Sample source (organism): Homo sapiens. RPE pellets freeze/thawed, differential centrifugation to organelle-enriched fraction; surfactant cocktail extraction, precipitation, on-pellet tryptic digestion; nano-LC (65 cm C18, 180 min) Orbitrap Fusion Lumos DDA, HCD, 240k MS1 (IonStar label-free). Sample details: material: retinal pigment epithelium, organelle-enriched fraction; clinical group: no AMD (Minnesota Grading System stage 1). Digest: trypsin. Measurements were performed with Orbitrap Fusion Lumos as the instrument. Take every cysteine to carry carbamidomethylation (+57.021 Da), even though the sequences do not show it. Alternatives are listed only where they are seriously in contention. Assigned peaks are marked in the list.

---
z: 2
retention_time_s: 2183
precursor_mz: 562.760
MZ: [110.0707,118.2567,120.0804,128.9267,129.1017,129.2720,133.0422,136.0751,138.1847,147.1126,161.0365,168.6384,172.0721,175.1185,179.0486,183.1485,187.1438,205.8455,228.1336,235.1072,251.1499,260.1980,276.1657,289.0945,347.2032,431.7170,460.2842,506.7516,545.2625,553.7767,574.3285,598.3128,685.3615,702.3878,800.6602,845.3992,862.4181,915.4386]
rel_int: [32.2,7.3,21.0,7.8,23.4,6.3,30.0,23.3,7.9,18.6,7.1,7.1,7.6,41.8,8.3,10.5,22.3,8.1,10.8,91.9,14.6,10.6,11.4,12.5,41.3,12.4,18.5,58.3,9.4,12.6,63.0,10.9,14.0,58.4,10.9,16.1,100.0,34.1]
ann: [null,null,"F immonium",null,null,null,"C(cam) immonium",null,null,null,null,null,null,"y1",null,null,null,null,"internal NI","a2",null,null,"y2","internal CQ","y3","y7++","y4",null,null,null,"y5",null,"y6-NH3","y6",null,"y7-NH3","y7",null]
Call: DFCQNIATR (firm)
Formula: C46H73N15O16S
Theoretical neutral mass: 1123.5080 Da
Intensity explained: 60%
Cleavages seen: 7 of 8
From protein: Unconventional myosin-VIIa (MYO7A, Q13402)
Measured neutral mass: 1123.505 Da
Residues the ladder does not order: D1-F2